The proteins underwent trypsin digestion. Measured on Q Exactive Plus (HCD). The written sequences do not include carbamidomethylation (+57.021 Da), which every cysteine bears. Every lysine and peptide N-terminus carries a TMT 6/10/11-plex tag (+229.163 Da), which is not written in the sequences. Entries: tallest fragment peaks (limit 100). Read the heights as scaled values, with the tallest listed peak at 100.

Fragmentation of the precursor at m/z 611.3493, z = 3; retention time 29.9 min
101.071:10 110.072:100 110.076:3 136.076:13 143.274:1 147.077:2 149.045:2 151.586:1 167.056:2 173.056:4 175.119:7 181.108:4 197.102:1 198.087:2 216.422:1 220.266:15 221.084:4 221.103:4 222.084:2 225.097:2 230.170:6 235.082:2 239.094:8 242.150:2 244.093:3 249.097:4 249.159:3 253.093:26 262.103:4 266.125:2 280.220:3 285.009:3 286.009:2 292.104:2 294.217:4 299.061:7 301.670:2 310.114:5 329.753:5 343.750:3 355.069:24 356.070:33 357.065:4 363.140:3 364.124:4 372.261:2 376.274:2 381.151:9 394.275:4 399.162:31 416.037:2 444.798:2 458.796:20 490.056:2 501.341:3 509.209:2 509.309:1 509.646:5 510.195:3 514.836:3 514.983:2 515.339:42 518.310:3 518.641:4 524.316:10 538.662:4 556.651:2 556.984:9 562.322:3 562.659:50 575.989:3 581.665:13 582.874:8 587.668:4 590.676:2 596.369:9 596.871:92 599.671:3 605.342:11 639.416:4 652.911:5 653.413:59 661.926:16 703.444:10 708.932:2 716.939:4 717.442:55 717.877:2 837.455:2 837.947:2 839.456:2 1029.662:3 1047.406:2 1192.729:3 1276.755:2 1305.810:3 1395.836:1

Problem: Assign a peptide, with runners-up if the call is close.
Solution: KVTELYLQHDGA
Assignment confidence: high, 99%

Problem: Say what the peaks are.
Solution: y2+ at 147.077, y3+ at 262.103, y4+ at 399.162, b1++ at 294.217, b2++ at 343.750, b3++ at 394.275, b4++ at 458.796, b5+ at 1029.662, b5++ at 515.339, b6+ at 1192.729, b6++ at 596.871, b7+ at 1305.810, b7++ at 653.413, b8++ at 717.442, y3-H2O+ at 244.093, y4-H2O+ at 381.151, y5-H2O+ at 509.209, y5-NH3+ at 510.195, b8-NH3++ at 708.932, precursor-H2O+++ at 605.342, internal DG at 173.056, internal HD-CO at 225.097, internal LQ at 242.150, internal HD at 253.093, internal QH at 266.125, internal HDG at 310.114, immonium Q at 101.071, immonium H at 110.072, immonium Y at 136.076, cleaved tag at 230.170